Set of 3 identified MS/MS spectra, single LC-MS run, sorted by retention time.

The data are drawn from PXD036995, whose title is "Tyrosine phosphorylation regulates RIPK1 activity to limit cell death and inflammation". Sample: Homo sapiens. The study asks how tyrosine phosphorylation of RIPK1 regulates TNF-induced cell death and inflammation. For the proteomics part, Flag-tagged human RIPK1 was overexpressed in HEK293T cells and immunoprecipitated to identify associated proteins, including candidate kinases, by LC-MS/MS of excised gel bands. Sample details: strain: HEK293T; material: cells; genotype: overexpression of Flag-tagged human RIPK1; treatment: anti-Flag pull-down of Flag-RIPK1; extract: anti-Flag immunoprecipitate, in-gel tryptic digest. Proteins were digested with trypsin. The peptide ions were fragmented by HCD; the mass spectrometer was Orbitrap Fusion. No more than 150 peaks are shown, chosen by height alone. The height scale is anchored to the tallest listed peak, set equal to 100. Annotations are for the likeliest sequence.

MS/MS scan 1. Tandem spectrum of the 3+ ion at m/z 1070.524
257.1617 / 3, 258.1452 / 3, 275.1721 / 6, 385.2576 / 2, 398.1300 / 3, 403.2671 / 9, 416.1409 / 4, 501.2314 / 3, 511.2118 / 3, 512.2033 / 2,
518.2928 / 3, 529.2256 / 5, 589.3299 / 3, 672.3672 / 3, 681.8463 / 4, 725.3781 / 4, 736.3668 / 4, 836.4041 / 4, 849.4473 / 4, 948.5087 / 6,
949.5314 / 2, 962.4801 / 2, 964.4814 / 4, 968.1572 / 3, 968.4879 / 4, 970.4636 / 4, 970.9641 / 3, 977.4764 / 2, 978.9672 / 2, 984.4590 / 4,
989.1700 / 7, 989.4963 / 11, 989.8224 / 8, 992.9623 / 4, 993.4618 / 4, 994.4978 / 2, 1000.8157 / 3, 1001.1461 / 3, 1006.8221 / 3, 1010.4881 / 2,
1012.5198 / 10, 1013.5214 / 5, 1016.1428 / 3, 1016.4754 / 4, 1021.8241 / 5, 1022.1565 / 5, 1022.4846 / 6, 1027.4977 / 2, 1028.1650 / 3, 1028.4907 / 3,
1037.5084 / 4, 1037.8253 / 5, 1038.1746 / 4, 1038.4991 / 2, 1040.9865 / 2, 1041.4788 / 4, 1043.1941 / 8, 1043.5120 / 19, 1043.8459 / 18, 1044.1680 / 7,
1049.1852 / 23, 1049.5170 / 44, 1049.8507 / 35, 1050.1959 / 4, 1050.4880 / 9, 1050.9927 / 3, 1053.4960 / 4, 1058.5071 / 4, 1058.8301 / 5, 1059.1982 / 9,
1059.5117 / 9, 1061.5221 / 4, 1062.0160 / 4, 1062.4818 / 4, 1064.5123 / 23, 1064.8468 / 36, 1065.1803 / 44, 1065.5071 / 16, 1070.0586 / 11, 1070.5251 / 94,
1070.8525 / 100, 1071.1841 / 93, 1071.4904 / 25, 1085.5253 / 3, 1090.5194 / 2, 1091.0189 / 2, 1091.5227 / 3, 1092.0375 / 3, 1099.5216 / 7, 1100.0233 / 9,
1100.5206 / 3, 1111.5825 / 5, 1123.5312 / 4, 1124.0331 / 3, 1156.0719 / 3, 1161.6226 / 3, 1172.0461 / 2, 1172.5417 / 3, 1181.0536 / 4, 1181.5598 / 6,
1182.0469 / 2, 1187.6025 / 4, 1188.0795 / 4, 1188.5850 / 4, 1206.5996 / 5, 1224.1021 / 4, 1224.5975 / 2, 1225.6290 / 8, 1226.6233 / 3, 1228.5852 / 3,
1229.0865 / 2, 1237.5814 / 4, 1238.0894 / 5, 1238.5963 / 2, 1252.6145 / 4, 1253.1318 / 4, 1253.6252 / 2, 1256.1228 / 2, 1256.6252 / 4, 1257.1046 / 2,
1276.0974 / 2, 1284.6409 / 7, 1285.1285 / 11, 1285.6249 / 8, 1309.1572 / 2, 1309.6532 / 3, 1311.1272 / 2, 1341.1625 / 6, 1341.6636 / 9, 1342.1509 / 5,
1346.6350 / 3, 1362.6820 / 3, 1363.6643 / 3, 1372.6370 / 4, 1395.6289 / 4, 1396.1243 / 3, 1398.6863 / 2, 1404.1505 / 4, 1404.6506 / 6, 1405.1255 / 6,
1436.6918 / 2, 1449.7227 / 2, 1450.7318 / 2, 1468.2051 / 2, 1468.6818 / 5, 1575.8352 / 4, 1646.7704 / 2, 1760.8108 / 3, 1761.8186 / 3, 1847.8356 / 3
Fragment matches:
precursor-CH4SO^3+ M+1 1049.52
precursor-H2O^3+ M+2 1065.18
precursor-H2O^3+ M+1 1064.85
precursor-CH4SO^3+ M+2 1049.85
precursor-H2O^3+ 1064.51
precursor-CH4SO^3+ 1049.19
precursor-H2O^3+ M+3 1065.51
y8 1012.52
y3 403.27
b19^2+ M+1 1100.02
y22^2+ M+1 1341.66
y10 1225.63
y21^2+ 1284.64
b19^2+ 1099.52
b20^2+ M+1 1181.56
y22^2+ 1341.16
y2 275.17
b24^2+ M+1 1404.65
y9 1111.58
y8 M+1 1013.52
b21^2+ M+1 1238.09
b5 529.23
b11 1206.60
y19^2+ 1187.60
b8 836.40
b24^2+ 1404.15
y20^2+ M+1 1256.63
b17^2+ 992.96
b9 964.48
b18-NH3^2+ 1041.48
b17^2+ M+1 993.46
b4 416.14
y18^2+ 1123.53
b21^2+ 1237.58
y11^2+ 681.85
b17-NH3^2+ 984.46
y6 736.37
b24-NH3^2+ 1395.63
b20^2+ 1181.05
y21-CH4SO^2+ 1252.61
y7 849.45
y18^2+ M+1 1124.03
b4-H2O 398.13
b21-H2O^2+ 1228.59
b19^2+ M+2 1100.52
b20-H2O^2+ M+1 1172.54
y22-CH4SO^2+ M+1 1309.65
y10 M+1 1226.62
y2-NH3 258.15
b19-H2O^2+ M+2 1091.52
y5 589.33
b5-H2O 511.21
y6-CH4SO 672.37
b16 1847.84
y11 1362.68
y10-CH4SO 1161.62
y2-H2O 257.16
y4 518.29
b15 1760.81
a5 501.23
b24-NH3^2+ M+1 1396.12
b23^2+ 1346.64
b15 M+1 1761.82
y20^2+ 1256.12
b19-H2O^2+ 1090.52
y22-CH4SO^2+ 1309.16
y26^3+ 1027.50
b5-NH3 512.20
b25^2+ 1468.21
y8-H2O 994.50
b21^2+ M+2 1238.60
y12 1449.72
y3-H2O 385.26
y21-NH3^2+ 1276.10
b18-H2O^2+ 1040.99
b19-H2O^2+ M+1 1091.02
b22^2+ 1311.13
b21-H2O^2+ M+1 1229.09
b14 1646.77
y12 M+1 1450.73
b20-H2O^2+ 1172.05
Rank 1: EDGNILGHKLEYNYNSHNVYIM(+15.99)ADKQK
Confidence: very strong, 99%
Chemical formula: C140H213N39O46S; Calculated monoisotopic mass: 3208.5248 Da; Matched intensity: 44%; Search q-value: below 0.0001; Residues whose order the peaks leave open: D2-N4, L10-E11, Y12-Y14, Q26-K27

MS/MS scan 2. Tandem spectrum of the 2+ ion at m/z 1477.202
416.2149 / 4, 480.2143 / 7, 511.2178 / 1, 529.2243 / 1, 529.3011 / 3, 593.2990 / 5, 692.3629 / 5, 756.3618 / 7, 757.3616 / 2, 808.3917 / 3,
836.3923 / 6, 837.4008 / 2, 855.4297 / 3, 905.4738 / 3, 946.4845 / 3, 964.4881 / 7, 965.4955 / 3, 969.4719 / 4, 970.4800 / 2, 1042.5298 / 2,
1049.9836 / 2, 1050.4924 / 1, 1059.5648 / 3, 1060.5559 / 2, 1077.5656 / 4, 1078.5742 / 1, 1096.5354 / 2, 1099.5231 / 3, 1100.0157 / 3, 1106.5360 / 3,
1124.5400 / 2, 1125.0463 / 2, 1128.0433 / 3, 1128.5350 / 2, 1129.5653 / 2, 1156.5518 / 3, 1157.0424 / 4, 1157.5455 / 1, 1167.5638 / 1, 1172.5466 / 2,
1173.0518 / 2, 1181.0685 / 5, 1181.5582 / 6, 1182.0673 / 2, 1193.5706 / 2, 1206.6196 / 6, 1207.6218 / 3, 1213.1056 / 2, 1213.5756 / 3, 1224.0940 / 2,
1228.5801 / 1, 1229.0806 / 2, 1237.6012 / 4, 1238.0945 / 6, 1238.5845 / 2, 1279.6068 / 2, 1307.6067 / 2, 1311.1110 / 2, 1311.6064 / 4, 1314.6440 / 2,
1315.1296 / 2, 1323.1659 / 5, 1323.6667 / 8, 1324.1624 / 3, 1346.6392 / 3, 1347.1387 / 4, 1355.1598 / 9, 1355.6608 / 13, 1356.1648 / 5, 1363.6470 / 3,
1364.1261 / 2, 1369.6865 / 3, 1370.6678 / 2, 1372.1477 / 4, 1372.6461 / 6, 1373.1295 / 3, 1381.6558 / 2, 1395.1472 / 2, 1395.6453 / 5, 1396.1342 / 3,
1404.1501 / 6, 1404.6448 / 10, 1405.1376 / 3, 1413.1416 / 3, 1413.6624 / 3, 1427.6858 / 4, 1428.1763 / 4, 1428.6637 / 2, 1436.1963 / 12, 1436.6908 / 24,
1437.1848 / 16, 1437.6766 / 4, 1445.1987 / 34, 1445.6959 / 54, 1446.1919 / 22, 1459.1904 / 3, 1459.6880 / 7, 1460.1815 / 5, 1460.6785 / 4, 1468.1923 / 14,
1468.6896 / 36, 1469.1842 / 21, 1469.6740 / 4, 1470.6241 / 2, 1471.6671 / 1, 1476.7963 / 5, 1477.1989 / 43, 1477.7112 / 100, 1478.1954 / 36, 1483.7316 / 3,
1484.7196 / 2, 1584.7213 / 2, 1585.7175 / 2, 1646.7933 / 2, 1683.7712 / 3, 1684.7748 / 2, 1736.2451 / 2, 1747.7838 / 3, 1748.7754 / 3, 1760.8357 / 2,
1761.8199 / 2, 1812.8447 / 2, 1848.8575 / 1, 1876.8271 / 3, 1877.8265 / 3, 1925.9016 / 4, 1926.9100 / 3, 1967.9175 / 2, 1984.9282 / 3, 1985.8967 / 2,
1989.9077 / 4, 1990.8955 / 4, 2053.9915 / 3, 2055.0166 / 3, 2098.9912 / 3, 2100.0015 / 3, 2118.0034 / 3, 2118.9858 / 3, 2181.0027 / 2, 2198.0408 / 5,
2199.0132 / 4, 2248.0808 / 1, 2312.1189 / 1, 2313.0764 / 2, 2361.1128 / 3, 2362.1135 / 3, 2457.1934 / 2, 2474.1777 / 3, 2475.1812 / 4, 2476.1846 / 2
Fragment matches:
precursor^2+ M+1 1477.71
precursor-CH4SO^2+ M+1 1445.70
precursor^2+ 1477.20
precursor-NH3^2+ 1468.69
precursor-CH4SO^2+ 1445.20
precursor-CH4SO^2+ M+2 1446.19
precursor-NH3^2+ M+1 1469.18
precursor-H2O^2+ 1468.19
y23^2+ M+1 1355.66
b24^2+ M+1 1404.64
y23^2+ 1355.16
y23-CH4SO^2+ M+1 1323.67
y6 756.36
y4 480.21
b9 964.49
b11 1206.62
b24^2+ 1404.15
b21^2+ M+1 1238.09
b8 836.39
y5 593.30
y6-CH4SO 692.36
y23-CH4SO^2+ 1323.17
b19 2198.04
y23^2+ M+2 1356.16
b20^2+ 1181.07
b24-NH3^2+ 1395.65
y16 1989.91
precursor-NH3^2+ M+2 1469.67
y8 969.47
y4-CH4SO 416.21
b21^2+ 1237.60
b23^2+ M+1 1347.14
b21 M+1 2475.18
y16 M+1 1990.90
b10 1077.57
b22^2+ M+1 1311.61
y14 1747.78
b11 M+1 1207.62
b20 M+1 2362.11
b19^2+ 1099.52
b20 2361.11
b23^2+ 1346.64
b24^2+ M+2 1405.14
b21 2474.18
b12 1369.69
b19^2+ M+1 1100.02
y14 M+1 1748.78
y17 2118.00
y15 1876.83
b10-H2O 1059.56
y9 1106.54
y19^2+ 1156.55
b17 1984.93
b9-H2O 946.48
y18^2+ 1128.04
b13 1483.73
y15 M+1 1877.83
y23-CH4SO^2+ M+2 1324.16
b18 M+1 2100.00
y7 855.43
b9 M+1 965.50
y8-CH4SO 905.47
b18 2098.99
y5-CH4SO 529.30
y10 1193.57
y13 1584.72
y20^2+ 1213.11
b14 1646.79
b19-NH3 2181.00
b15 1760.84
b20-NH3^2+ 1172.55
b21-H2O^2+ M+1 1229.08
y11 1307.61
y6 M+1 757.36
y18^2+ M+1 1128.54
b24-H2O^2+ 1395.15
b20-NH3^2+ M+1 1173.05
b18^2+ 1049.98
y8 M+1 970.48
b8 M+1 837.40
y13 M+1 1585.72
b22^2+ 1311.11
b17-NH3 1967.92
b21-NH3 2457.19
y10-CH4SO 1129.57
b21 M+2 2476.18
b10 M+1 1078.57
b5-H2O 511.22
y19 2312.12
y19-CH4SO 2248.08
b5 529.22
b18^2+ M+1 1050.49
b21-H2O^2+ 1228.58
Rank 1: EDGNILGHKLEYNYNSHNVYIM(+15.99)ADK
Confidence: very strong, 98%
Chemical formula: C129H193N35O43S; Calculated monoisotopic mass: 2952.3712 Da; Matched intensity: 73%; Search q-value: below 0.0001; Residues whose order the peaks leave open: E1-D2, G3-I5

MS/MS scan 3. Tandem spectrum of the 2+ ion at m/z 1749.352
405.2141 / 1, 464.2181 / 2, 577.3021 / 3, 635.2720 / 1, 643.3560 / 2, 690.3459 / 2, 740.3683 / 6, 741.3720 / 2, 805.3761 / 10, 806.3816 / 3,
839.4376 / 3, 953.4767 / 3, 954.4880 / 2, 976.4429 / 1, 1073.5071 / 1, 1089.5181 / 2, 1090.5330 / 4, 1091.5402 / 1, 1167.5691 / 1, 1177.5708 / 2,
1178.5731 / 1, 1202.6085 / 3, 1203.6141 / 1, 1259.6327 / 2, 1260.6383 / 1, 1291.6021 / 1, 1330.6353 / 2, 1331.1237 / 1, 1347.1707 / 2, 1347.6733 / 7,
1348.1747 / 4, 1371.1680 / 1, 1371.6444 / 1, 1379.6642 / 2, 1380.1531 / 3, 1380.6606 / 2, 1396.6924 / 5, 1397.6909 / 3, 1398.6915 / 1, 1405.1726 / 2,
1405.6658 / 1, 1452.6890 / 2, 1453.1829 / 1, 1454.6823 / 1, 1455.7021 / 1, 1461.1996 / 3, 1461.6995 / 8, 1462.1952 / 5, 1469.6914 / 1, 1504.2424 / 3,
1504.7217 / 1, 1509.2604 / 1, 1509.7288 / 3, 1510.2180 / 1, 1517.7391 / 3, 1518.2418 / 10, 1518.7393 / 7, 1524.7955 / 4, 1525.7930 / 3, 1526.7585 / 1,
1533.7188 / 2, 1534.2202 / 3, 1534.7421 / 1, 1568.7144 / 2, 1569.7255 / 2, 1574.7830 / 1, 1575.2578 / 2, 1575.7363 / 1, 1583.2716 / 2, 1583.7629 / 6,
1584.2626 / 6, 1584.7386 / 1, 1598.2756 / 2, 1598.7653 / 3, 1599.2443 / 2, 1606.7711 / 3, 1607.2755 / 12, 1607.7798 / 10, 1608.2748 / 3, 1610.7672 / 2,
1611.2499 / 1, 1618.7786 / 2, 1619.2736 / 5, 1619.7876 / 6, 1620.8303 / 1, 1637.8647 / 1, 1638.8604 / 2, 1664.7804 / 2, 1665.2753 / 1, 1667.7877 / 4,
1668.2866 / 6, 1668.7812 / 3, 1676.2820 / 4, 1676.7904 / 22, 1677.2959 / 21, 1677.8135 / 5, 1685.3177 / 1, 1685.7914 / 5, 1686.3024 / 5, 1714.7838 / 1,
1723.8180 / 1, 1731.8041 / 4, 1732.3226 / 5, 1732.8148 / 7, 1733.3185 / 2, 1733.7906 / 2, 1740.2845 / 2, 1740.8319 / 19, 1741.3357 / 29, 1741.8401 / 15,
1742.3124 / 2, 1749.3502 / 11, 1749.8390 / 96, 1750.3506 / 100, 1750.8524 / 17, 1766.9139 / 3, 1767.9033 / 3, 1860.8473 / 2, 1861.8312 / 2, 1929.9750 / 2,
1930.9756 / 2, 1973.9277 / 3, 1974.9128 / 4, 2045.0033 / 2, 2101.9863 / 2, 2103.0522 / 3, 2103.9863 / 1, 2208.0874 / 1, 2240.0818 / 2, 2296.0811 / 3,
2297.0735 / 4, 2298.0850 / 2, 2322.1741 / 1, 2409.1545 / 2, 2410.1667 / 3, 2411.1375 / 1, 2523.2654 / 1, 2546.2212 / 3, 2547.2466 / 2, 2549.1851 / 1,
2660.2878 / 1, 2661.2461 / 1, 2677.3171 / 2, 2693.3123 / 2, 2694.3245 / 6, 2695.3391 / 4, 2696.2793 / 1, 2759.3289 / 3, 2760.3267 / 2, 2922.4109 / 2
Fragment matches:
precursor-NH3^2+ M+1 1741.34
precursor-NH3^2+ 1740.83
precursor-NH3^2+ M+2 1741.84
precursor^2+ 1749.35
b7 805.38
b26^2+ M+1 1518.24
b25^2+ M+1 1461.70
b26^2+ M+2 1518.74
y14 M+1 1732.81
y6 740.37
b27^2+ M+1 1583.76
b28^2+ M+2 1619.79
b27^2+ M+2 1584.26
y23 M+1 2694.32
b29-NH3^2+ M+1 1668.29
b28^2+ M+1 1619.27
b13 1396.69
b25^2+ M+2 1462.20
y14 1731.80
y19 M+1 2297.07
y9 1090.53
b29-NH3^2+ 1667.79
b14 1524.80
y23 M+2 2695.34
b29^2+ 1676.28
b16 M+1 1767.90
b14 M+1 1525.79
y20 M+1 2410.17
y5 577.30
y8 953.48
b7 M+1 806.38
b29-NH3^2+ M+2 1668.78
b16 1766.91
b11 1202.61
y27-NH3^2+ M+1 1598.77
y27^2+ 1606.77
y19 2296.08
y7 839.44
b26^2+ 1517.74
y16 1973.93
b13 M+1 1397.69
b25^2+ 1461.20
y6 M+1 741.37
b17 M+1 1930.98
y23 2693.31
y19 M+2 2298.09
b24^2+ 1379.66
y23^2+ 1347.17
y4 464.22
y20 2409.15
b15 M+1 1638.86
b28^2+ 1618.78
b6 690.35
b27^2+ 1583.27
y17 2101.99
y27-NH3^2+ 1598.28
y13 M+1 1569.73
y15 1860.85
b17 1929.98
y10 1177.57
b25-NH3^2+ 1452.69
y8 M+1 954.49
y13 1568.71
b10 1089.52
b12 1259.63
y14-NH3 1714.78
y12 1454.68
b11 M+1 1203.61
b25-NH3^2+ M+1 1453.18
y9 M+1 1091.54
y11 1291.60
b13 M+2 1398.69
b15 1637.86
FKE internal 405.21
b12 M+1 1260.64
b15-NH3 1620.83
y10 M+1 1178.57
b24-NH3^2+ 1371.17
y9-NH3 1073.51
b9 976.44
Rank 1: GIDFKEDGNILGHKLEYNYNSHNVYIMADK
Confidence: very strong, 99%
Chemical formula: C156H233N41O49S; Calculated monoisotopic mass: 3496.6722 Da; Matched intensity: 43%; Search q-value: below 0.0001; Residues whose order the peaks leave open: G1-D3, F4-E6, G8-N9